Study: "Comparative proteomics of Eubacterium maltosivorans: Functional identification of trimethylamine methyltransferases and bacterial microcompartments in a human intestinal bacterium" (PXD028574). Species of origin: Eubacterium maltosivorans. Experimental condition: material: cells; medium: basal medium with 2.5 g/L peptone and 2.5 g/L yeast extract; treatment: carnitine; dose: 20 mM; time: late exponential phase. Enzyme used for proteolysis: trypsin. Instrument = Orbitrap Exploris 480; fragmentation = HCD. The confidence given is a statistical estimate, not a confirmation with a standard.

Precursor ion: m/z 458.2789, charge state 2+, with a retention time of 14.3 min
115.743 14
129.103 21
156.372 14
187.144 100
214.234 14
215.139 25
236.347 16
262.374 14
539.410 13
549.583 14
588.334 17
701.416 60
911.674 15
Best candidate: TIIVEVNK, probability 0.90
PTMs: none; Error: -0.5 ppm; Explained intensity: 66%; Bonds covered: 2 of 7; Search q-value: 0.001; Source protein: Butyryl-CoA:acetate CoA-transferase (CPZ25_020360, A0A4P9CD14); Position in protein: 153-160; Residues the ladder does not order: T1-I2, V4-K8
Annotated peaks:
m/z 129.103: y(1)-H2O
m/z 187.144: a(2)
m/z 215.139: b(2)
m/z 588.334: y(5)
m/z 701.416: y(6)